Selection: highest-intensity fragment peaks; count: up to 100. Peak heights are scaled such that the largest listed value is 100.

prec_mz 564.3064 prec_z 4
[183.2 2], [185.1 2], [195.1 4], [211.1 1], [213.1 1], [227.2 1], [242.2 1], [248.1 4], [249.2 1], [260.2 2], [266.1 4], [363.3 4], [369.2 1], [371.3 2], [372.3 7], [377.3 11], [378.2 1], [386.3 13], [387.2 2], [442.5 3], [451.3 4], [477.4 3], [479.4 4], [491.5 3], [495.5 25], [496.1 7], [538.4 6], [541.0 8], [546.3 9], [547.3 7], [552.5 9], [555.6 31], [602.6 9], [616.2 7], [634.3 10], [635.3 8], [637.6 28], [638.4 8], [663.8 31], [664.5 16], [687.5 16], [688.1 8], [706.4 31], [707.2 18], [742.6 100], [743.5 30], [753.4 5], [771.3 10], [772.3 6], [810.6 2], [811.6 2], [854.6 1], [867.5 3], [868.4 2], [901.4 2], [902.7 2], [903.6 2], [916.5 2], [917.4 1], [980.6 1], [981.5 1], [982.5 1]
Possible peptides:
- HGAPSPSHPISAPQAAAAAALR(+10)R(+10): very high
Explained intensity: 61%
Bonds covered: 8 of 22
Protein match: Nuclear pore complex protein Nup214 (NUP214, P35658)
Order not shown by the fragments: P6-S7, P9-I10, S11-R23
Annotated peaks:
| m/z | ion |
|---|---|
| 195.1 | b2 |
| 248.1 | b3-H2O |
| 266.1 | b3 |
| 363.3 | b4 |
| 377.3 | b8-H2O++ |
| 386.3 | b8++ |
| 491.5 | b10++ |
| 495.5 | y15+++ |
| 541.0 | y16+++ |
| 602.6 | y18+++ |
| 616.2 | b7-H2O |
| 634.3 | b7 |
| 637.6 | y13++ |
| 663.8 | y20+++ |
| 687.5 | y21+++ |
| 706.4 | y22+++ |
| 742.6 | y15++ |
| 753.4 | b8-H2O |
| 771.3 | b8 |
| 772.3 | b8 13C |

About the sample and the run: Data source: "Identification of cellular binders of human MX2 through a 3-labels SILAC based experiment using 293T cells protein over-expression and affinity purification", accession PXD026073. This sample is of Homo sapiens origin. Experimental condition: strain: 293T; material: cell lysate; extract: streptavidin affinity purification. Protein cleavage by trypsin. The data come from LTQ Orbitrap Velos. Fragments were measured at unit resolution, so match them within 0.5 m/z.